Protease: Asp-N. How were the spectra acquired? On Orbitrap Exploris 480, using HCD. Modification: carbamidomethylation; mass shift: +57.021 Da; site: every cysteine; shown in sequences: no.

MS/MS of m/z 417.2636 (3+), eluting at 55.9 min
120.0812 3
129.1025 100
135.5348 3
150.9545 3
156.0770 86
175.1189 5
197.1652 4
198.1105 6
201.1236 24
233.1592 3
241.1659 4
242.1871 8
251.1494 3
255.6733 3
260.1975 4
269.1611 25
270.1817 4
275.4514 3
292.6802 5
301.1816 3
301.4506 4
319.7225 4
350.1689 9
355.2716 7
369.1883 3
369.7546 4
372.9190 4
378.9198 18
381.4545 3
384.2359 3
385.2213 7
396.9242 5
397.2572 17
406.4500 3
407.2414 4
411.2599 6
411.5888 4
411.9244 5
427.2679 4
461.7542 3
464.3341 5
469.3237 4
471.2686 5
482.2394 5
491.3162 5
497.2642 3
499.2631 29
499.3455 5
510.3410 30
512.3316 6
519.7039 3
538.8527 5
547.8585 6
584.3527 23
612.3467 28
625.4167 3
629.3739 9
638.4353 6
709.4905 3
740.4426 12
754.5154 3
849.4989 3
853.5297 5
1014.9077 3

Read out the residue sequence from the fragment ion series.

Precursor m/z = 417.2636, charge = 3+, neutral mass = 1248.769 Da.

For the y series, read from the C-terminus and start from water plus a proton (19.018):
y1 156.0770: +137.0592 = H
y2 269.1611: +113.0841 = L/I
y3 397.2572: +128.0961 = K
y4 510.3410: +113.0838 = L/I
y5 638.4353: +128.0943 = K
The last y ion falls 611.34 short of MH+, which corresponds to an unread stretch

The b series goes from the N-terminus, and its starting value is a proton (1.007):
b(n) 385.2213: +384.2140 = an unread stretch
b(n) 499.2631: +114.0418 = N
b(n) 612.3467: +113.0836 = L/I
b(n) 740.4426: +128.0959 = K
b(n) 853.5297: +113.0871 = L/I
What is left from the last b ion to MH+ less water: 378.24 = an unread stretch

What the steps support is (384.2140 Da)NLKLKLH; they leave the rest open. L stands for leucine or isoleucine, which have the same mass.

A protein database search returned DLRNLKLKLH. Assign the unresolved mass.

- DLR: calculated 384.212, observed 384.2140
The whole peptide comes to 1248.767 Da, against 1248.769 measured.

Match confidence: very strong
Assignments:
156.0770	y1
201.1236	a2
242.1871	int LK
251.1494	y2-H2O
255.6733	y4^2
269.1611	y2
319.7225	y5^2
355.2716	int LKL
378.9198	y9^3
384.2359	int LRN
385.2213	b3
397.2572	y3
411.2599	precursor-H2O^3
411.5888	precursor-NH3^3
411.9244	precursor-NH3^3 13C
427.2679	b7^2
471.2686	a4
482.2394	b4-NH3
491.3162	b8^2
499.2631	b4
510.3410	y4
512.3316	int RNLK
538.8527	b9-H2O^2
547.8585	b9^2
584.3527	a5
612.3467	b5
638.4353	y5
740.4426	b6
853.5297	b7